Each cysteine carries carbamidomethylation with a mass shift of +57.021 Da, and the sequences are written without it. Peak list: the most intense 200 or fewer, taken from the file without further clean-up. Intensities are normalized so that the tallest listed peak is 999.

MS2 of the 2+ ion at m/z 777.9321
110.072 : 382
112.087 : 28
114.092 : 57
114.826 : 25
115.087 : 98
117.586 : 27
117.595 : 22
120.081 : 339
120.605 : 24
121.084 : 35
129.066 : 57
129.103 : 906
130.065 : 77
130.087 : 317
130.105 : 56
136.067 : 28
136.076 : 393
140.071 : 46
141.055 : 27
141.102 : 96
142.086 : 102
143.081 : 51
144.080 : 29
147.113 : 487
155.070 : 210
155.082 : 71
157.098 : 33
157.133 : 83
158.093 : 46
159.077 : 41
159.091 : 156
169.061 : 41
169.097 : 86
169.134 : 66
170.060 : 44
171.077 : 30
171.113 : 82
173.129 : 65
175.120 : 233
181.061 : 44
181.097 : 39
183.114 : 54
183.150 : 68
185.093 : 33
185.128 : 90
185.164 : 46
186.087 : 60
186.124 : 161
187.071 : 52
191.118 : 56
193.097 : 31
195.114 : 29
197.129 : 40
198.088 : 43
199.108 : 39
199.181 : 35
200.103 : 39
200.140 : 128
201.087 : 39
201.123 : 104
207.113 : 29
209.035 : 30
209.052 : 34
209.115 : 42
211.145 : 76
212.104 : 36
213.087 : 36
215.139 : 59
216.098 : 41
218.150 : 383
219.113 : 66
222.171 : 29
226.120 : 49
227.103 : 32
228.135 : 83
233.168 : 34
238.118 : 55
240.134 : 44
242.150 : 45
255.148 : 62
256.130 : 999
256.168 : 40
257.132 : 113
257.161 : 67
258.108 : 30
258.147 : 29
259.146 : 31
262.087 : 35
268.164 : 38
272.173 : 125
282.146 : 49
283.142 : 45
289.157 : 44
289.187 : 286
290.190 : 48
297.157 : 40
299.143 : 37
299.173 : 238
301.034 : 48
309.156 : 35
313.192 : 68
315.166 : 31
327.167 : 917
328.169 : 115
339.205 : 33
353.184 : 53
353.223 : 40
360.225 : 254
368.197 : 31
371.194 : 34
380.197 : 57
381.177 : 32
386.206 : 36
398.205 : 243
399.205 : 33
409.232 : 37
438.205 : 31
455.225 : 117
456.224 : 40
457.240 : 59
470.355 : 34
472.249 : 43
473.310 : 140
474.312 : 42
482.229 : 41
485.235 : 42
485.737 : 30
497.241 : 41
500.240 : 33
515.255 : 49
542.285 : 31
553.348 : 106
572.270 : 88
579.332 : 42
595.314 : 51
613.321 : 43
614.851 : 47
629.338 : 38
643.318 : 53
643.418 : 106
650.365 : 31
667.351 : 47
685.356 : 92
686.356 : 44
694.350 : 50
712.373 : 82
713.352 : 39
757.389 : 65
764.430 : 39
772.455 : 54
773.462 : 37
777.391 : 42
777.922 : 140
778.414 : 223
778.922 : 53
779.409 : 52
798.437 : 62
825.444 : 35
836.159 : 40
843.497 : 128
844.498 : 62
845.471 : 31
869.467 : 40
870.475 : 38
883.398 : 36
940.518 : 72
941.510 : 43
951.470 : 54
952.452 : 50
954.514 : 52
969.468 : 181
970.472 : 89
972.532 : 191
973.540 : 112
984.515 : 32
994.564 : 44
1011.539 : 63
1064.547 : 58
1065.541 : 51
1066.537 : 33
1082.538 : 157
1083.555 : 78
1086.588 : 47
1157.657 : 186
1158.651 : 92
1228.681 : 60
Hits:
- [Formyl]-LNAAGKEAEGILAAAK | 90%
Theoretical neutral mass: 1553.8413 Da | Matched intensity: 58% | Protein's organism: Nitrospira moscoviensis | Measured neutral mass: 1553.850 Da | Residues the ladder does not order: none
Peak annotations:
ion	m/z
b2	256.130
b3	327.167
y1-18	129.103
y1	147.113
y2	218.150
y1-17	130.087
y3	289.187
y4	360.225
b4	398.205
a3	299.173
y10	972.532
y12	1157.657
b10	969.468
internal GK	186.124
b11	1082.538
y5	473.310
y9	843.497
y2-18	200.140
b5	455.225
b3 M+1	328.169
b2 M+1	257.132
y10 M+1	973.540
y7	643.418
y2-17	201.123
b1	142.086
internal AA-28	115.087
y12 M+1	1158.651
internal LA	185.128
b10 M+1	970.472
internal LA-28	157.133
a2	228.135
internal GI	171.113
b7	712.373
internal AGK	257.161
y9 M+1	844.498
y13	1228.681
internal NA	186.087
b11-18	1064.547
b4-18	380.197
a1	114.092
internal AG	129.066
y1-18 M+1	130.105
b2-18	238.118
y8	772.455
internal EG	187.071
internal AA	143.081
b7-18	694.350
y3 M+1	290.190
y13(2+)	614.851
internal NA-28	158.093
internal KE-18	240.134
y5 M+1	474.312
y12(2+)	579.332
b10(2+)	485.235
internal EG-18	169.061
internal EG-28	159.077
internal GKE-18	297.157
b5 M+1	456.224
internal LAA	256.168
internal EA	201.087
internal AAG	200.103
y8 M+1	773.462
internal AGKE	386.206
b3-18	309.156
internal AEGI	371.194
b4 M+1	399.205
b4-17	381.177
internal GKE	315.166
y14(2+)	650.365
b5-17	438.205
b10(2+) M+1	485.737
internal AEG	258.108
internal KE	258.147

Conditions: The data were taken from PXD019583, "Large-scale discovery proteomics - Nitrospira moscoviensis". Species sampled: Nitrospira moscoviensis. Sample details: strain: M-1; genome: NZ_CP011801.1; material: cells; medium: NOB mineral salts medium with nitrite; setting: membrane bioreactor, steady state; extract: membrane protein fraction (DDM solubilised). Enzymatic digestion was performed using trypsin. The measurements were made on Q Exactive.